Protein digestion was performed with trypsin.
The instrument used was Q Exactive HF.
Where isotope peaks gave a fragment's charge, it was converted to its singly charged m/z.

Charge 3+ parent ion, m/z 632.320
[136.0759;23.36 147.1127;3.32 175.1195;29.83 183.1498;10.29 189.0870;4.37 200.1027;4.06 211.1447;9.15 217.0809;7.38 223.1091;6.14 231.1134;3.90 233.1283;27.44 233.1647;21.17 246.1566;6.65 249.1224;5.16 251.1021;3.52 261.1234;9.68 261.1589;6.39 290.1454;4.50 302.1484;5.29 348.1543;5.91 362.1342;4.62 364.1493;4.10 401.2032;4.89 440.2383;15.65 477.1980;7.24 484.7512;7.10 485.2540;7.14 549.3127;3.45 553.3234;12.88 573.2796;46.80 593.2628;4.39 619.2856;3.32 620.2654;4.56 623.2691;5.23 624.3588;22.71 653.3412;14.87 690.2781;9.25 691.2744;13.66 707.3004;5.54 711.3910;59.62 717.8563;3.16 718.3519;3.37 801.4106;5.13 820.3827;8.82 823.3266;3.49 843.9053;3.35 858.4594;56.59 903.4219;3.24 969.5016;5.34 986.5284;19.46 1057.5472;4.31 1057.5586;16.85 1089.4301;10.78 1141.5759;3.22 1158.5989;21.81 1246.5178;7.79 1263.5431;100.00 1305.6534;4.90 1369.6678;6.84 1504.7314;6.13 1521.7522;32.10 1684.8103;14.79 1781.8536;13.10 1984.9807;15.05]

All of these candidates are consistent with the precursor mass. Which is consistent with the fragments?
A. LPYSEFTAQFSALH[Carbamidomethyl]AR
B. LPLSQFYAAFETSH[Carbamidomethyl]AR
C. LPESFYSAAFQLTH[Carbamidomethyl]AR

Best fit: A

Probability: 90%
Matched peaks: y1 175.1195, y2 246.1566, y3 440.2383, y4 553.3234, y5 624.3588, y6 711.3910, y7 858.4594, y8 986.5284, y9 1057.5586, y10 1158.5989, y11^2 653.3412, y12^2 717.8563, y13 1521.7522, y14 1684.8103, y15 1781.8536, b2 211.1447, y8-NH3 969.5016, y8-H2O^2 484.7512, y8-NH3^2 485.2540, y10-NH3 1141.5759, y13-NH3 1504.7314, b7-H2O 820.3827, a2 183.1498, internal SE-CO 189.0870, internal AQ 200.1027, internal SE 217.0809, internal YS-CO 223.1091, internal FT-H2O 231.1134, internal PY-CO 233.1283, internal FT 249.1224, internal YS 251.1021, internal PY 261.1234, internal PYS 348.1543, internal SEF 364.1493, internal PYSE 477.1980, imm Y 136.0759, y12^2+i 718.3519